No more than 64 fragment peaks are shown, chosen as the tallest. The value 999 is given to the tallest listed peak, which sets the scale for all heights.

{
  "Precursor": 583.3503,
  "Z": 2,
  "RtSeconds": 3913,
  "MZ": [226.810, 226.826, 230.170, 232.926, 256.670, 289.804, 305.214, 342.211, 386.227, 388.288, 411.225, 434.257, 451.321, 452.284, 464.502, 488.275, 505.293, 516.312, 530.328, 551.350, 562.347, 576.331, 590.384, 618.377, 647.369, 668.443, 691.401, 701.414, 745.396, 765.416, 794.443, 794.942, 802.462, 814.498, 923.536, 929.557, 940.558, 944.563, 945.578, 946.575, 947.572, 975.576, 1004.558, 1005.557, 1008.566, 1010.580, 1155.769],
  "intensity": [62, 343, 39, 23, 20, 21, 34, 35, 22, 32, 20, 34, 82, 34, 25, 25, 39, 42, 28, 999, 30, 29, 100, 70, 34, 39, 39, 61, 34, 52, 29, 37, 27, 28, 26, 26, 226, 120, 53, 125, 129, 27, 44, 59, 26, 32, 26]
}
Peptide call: (+304.21)-EAIM(+15.99)LLR [0.90]
Modifications: a TMTpro tag on the N-terminus and oxidation on M4 | Elemental formula: C45[13C]7H93N11[15N]2O14S | Calculated mass: 1164.6861 Da | Precursor error: -0.1 ppm | Cleavages seen: 4 of 6 | Observed mass: 1164.686 Da | Residues whose order the peaks leave open: L5-R7
Ions assigned:
- 305.21: cleaved tag
- 434.26: b1
- 505.29: b2
- 551.35: p-CH4SO²⁺
- 590.38: a3
- 618.38: b3
- 668.44: y6-CH4SO
- 701.41: b4-CH4SO
- 765.42: b4
- 814.50: b5-CH4SO

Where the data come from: The digesting enzyme was trypsin. Acquisition was done on Orbitrap Fusion Lumos.